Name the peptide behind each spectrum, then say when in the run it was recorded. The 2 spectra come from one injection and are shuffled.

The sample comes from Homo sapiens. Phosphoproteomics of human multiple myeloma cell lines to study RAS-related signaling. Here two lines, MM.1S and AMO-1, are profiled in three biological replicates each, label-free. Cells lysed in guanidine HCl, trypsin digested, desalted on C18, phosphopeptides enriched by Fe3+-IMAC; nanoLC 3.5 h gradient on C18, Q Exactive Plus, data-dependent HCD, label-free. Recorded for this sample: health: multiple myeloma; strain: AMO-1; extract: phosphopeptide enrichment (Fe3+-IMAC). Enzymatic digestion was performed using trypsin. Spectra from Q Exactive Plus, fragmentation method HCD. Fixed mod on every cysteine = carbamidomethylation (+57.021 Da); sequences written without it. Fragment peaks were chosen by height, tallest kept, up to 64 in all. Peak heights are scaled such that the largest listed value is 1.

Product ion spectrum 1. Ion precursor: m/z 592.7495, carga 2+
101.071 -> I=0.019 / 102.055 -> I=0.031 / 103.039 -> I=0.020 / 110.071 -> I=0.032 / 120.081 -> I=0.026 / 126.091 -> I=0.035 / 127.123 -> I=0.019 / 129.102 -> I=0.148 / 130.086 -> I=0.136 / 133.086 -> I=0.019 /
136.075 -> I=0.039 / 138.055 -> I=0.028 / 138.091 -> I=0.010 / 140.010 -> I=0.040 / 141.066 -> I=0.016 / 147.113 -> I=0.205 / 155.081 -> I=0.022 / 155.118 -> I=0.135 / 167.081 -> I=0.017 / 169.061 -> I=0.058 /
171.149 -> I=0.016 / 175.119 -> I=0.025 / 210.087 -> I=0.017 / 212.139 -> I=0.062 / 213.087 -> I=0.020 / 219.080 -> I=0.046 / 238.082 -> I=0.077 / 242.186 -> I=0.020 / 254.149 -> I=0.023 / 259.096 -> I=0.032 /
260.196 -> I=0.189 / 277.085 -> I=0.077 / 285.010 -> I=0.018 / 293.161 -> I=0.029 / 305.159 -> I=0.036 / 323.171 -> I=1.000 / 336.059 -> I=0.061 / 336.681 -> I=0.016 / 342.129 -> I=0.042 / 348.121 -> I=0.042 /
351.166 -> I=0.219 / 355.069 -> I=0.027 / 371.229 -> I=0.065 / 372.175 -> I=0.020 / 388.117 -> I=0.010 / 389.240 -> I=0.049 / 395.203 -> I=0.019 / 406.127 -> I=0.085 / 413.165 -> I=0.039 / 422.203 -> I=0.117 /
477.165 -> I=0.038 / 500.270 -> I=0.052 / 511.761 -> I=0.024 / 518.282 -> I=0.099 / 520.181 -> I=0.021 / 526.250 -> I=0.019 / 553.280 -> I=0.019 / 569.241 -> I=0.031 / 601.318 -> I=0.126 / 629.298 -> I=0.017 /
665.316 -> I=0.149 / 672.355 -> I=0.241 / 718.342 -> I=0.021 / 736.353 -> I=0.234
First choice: [Gln->pyro-Glu]-QGS[Phospho]LAM[Oxidation]EELK (99%)
Ion assignments:
* 101.07 = imm Q
* 102.06 = imm E
* 129.10 = y1-H2O
* 130.09 = y1-NH3
* 141.07 = a2
* 147.11 = y1
* 169.06 = b2
* 238.08 = b3-H3PO4
* 242.19 = y2-H2O
* 260.20 = y2
* 336.06 = b3
* 348.12 = internal AM[Oxidation]E
* 351.17 = b4-H3PO4
* 371.23 = y3-H2O
* 372.18 = internal EEL
* 388.12 = internal M[Oxidation]EE-H2O
* 389.24 = y3
* 406.13 = internal M[Oxidation]EE
* 422.20 = b5-H3PO4
* 477.17 = internal AM[Oxidation]EE
* 500.27 = y4-H2O
* 518.28 = y4
* 520.18 = b5
* 569.24 = b6-H3PO4
* 601.32 = y5-CH4SO
* 665.32 = y5
* 672.36 = y6-CH4SO
* 718.34 = y6-H2O
* 736.35 = y6
Retention time: 163.4 min

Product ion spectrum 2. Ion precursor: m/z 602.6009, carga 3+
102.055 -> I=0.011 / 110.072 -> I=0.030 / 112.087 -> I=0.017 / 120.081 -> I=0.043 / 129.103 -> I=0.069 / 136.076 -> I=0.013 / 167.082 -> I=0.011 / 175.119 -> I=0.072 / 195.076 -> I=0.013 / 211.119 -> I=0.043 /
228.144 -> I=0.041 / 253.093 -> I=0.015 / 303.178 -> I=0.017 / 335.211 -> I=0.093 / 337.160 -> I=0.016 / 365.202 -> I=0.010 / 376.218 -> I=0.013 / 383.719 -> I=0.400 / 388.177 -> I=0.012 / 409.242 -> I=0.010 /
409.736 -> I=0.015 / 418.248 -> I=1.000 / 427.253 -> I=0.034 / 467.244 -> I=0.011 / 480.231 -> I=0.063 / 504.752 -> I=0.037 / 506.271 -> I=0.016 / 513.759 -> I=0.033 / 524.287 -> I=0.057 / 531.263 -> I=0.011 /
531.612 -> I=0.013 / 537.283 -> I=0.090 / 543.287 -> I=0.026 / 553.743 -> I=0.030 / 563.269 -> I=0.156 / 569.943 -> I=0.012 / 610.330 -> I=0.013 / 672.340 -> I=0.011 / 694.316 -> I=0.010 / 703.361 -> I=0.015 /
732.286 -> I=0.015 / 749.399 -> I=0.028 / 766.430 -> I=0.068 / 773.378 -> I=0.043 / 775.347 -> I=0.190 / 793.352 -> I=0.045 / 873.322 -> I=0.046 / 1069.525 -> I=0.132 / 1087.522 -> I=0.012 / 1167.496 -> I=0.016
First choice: ARHDT[Phospho]PDPS[Phospho]PLRGAR (99%)
Ion assignments:
* 110.07 = imm H
* 112.09 = imm R-NH3
* 175.12 = y1
* 211.12 = b2-NH3
* 228.14 = b2
* 253.09 = internal HD
* 303.18 = y3
* 335.21 = y6^2
* 365.20 = b3
* 388.18 = b7-H3PO4^2
* 418.25 = y8-H3PO4^2
* 480.23 = b4
* 524.29 = y10-H3PO4^2
* 563.27 = b5-H3PO4
* 569.94 = precursor-H3PO4^3
* 775.35 = b7-H3PO4
* 873.32 = b7
Retention time: 61.4 min